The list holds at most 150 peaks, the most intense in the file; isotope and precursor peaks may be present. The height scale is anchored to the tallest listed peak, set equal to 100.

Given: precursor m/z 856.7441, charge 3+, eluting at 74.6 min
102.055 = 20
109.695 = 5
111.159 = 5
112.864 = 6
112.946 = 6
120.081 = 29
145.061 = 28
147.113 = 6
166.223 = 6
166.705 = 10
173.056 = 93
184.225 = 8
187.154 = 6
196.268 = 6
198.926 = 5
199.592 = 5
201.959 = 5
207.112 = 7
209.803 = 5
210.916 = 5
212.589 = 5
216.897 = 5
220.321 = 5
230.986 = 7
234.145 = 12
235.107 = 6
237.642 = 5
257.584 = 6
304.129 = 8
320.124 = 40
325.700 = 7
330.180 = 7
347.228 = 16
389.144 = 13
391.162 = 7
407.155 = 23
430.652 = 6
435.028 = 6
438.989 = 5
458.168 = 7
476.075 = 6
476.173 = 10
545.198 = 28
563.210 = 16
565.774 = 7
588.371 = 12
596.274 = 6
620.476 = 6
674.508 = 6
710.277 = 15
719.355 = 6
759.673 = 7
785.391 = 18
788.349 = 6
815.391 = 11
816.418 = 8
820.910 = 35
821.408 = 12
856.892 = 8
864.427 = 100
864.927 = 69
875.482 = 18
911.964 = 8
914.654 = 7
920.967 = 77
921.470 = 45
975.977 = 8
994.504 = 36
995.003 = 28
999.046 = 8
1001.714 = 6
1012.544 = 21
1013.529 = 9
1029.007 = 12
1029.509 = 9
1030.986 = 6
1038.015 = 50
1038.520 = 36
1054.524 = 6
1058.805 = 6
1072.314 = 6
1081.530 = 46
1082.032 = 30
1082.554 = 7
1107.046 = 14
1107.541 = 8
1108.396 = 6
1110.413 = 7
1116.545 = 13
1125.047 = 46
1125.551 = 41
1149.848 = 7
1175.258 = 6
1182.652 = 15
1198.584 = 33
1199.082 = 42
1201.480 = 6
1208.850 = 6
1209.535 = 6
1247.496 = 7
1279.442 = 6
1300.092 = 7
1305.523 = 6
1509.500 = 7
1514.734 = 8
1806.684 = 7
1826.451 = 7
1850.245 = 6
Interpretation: [Carbamyl]-EFSSSFLSAEEEGLHSAELQLSK, probability 99%
Molecular formula: C111H170N28O42
Monoisotopic mass: 2567.2027 Da
Backbone bonds with an ion: 16 of 22
Protein's organism: Homo sapiens
Precursor neutral mass: 2567.210 Da
Residues whose order the peaks leave open: G13-L14, S16-E18, L19-Q20
Matched peaks: 864.427 y16 2+, 173.056 b1, 920.967 y17 2+, 864.927 y16 2+ M+1, 1038.015 y19 2+, 1081.530 y20 2+, 1125.047 y21 2+, 921.470 y17 2+ M+1, 1199.082 y22 2+ M+1, 1125.551 y21 2+ M+1, 320.124 b2, 994.504 y18 2+, 1038.520 y19 2+ M+1, 820.910 y15 2+, 1198.584 y22 2+, 1082.032 y20 2+ M+1, 120.081 immonium F, 145.061 a1, 995.003 y18 2+ M+1, 407.155 b3, 1012.544 y9, 102.055 immonium E, 875.482 y8, 785.391 y14 2+, 563.210 b5-H2O, 347.228 y3, 710.277 b6-H2O, 1182.652 y11, 389.144 b3-H2O, 1116.545 y21-NH3 2+, 821.408 y15 2+ M+1, 1029.007 y19-H2O 2+, 588.371 y5, 234.145 y2, 476.173 b4-H2O, 1029.509 y19-H2O 2+ M+1, 911.964 y17-H2O 2+, 207.112 int FS-CO, 235.107 int FS, 147.113 y1

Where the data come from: Sample from Homo sapiens. Sample conditions: clinical group: histologically normal; time: adult; material: heart; extract: basic reversed-phase peptide fractionation; method: basic reversed-phase fractionation, LTQ Orbitrap Velos; fraction: 02. Protease: trypsin. Fragmentation mode: HCD.